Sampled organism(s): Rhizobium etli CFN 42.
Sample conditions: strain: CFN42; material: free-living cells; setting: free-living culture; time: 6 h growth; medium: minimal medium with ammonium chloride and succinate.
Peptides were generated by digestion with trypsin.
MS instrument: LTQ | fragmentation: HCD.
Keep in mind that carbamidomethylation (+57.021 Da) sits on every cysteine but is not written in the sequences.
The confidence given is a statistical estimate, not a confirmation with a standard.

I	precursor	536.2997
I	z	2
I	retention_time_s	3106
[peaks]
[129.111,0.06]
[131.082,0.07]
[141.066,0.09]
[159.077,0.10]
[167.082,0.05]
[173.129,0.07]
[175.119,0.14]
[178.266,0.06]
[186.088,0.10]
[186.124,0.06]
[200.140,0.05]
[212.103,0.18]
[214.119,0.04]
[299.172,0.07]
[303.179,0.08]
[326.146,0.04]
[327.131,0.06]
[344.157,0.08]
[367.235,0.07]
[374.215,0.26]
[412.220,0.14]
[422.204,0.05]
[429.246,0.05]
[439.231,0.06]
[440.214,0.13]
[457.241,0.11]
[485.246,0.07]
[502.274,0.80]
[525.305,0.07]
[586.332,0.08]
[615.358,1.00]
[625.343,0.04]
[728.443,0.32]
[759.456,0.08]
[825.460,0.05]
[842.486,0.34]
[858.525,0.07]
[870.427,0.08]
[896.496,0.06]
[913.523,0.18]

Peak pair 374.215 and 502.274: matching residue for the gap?
Subtraction gives 128.059, which matches the residue mass of glutamine (Q) (128.059).

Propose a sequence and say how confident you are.
GTANLIQAQR
Match probability: 0.99

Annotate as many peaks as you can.
| m/z | ion |
|---|---|
| 175.119 | y1 |
| 303.179 | y2 |
| 374.215 | y3 |
| 502.274 | y4 |
| 615.358 | y5 |
| 728.443 | y6 |
| 842.486 | y7 |
| 913.523 | y8 |
| 159.077 | b2 |
| 344.157 | b4 |
| 457.241 | b5 |
| 485.246 | y4-17 |
| 825.460 | y7-17 |
| 896.496 | y8-17 |
| 141.066 | b2-18 |
| 212.103 | b3-18 |
| 326.146 | b4-18 |
| 327.131 | b4-17 |
| 439.231 | b5-18 |
| 440.214 | b5-17 |
| 131.082 | a2 |
| 429.246 | a5 |
| 186.088 | int. AN |
| 299.172 | int. ANL |

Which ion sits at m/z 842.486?
m/z 842.486 corresponds to y7, i.e. the last 7 residues (NLIQAQR), charge 1+.